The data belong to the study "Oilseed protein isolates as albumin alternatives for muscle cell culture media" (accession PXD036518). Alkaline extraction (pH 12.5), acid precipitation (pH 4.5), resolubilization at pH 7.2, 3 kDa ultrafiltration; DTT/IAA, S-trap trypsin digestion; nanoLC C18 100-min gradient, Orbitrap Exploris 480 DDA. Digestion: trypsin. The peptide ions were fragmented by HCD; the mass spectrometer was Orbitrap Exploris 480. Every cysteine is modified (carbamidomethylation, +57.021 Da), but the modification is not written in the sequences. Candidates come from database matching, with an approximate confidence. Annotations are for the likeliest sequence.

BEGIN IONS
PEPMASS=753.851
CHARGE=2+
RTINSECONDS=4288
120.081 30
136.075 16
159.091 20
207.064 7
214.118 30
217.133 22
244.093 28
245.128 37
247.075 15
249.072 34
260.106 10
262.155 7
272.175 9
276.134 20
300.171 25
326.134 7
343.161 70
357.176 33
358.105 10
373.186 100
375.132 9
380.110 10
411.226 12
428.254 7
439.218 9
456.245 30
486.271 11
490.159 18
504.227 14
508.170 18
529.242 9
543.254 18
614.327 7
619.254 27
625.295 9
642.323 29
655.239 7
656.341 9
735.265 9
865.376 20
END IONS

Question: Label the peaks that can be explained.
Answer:
120.081  imm F
159.091  imm W
214.118  b2
217.133  int(PF-CO)
244.093  int(NE)
245.128  int(PF)
247.075  int(MD)
249.072  y2
260.106  int(QM)
272.175  int(IW-CO)
276.134  int(FQ)
300.171  int(IW)
326.134  b3-NH3
343.161  b3
357.176  int(NEI)
373.186  int(PFQ)
375.132  int(QMD)
380.110  y3
439.218  b4-NH3
456.245  b4
486.271  int(LPFQ)
490.159  y4-H2O
504.227  int(PFQM)
508.170  y4
543.254  int(NEIW)
614.327  a5
619.254  int(PFQMD)
625.295  b5-NH3
642.323  b5
655.239  y5
735.265  y6-NH3
865.376  y7

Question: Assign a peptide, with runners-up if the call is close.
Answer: VNEIWLPFQMDD
Confidence: near certain, 99%